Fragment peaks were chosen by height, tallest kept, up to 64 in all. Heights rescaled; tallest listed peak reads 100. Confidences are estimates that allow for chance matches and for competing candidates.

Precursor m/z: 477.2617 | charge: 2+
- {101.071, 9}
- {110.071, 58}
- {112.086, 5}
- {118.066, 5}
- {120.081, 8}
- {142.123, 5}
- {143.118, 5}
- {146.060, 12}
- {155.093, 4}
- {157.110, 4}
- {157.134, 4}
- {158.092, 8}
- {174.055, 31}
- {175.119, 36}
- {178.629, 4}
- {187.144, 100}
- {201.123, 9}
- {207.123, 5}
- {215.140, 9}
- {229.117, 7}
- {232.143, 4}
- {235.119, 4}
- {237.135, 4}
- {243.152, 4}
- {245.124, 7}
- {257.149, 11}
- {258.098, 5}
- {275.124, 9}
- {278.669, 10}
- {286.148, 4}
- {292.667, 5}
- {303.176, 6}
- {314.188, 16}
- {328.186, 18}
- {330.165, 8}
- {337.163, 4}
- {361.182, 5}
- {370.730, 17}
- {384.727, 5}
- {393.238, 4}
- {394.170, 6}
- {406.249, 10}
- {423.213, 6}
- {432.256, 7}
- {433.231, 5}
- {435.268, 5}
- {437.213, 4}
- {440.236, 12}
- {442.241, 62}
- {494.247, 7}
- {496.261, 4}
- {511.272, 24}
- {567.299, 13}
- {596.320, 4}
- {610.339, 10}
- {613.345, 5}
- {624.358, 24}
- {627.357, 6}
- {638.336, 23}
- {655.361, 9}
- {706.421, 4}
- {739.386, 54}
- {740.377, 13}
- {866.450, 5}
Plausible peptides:
* TIDIAHQR | confident
Calculated monoisotopic mass: 952.5090 Da
Share of listed intensity explained: 49%
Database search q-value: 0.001
Protein match: Elongation factor 1-alpha (tef1a2, D4GWR0)
Residues: 71-78
Species: Haloferax volcanii
Observed mass: 952.509 Da
Specificity: one end was not made by the enzyme
Order not fixed by the main ion series: T1-I2
Assigned peaks:
  175.119 y1
  303.176 y2
  440.236 y3
  511.272 y4
  624.358 y5
  739.386 y6
  215.140 b2
  330.165 b3
  158.092 y1-NH3
  286.148 y2-NH3
  423.213 y3-NH3
  494.247 y4-NH3
  187.144 a2
  201.123 int ID-CO
  229.117 int ID
  337.163 int AHQ
  437.213 int DIAH
  101.071 imm Q
  110.071 imm H
  112.086 imm R-NH3

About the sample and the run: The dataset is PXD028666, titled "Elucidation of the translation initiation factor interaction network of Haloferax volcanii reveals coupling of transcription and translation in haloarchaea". Sample from Haloferax volcanii. Peptides were produced with trypsin as the protease. Instrument = LTQ Orbitrap Velos; fragmentation = HCD.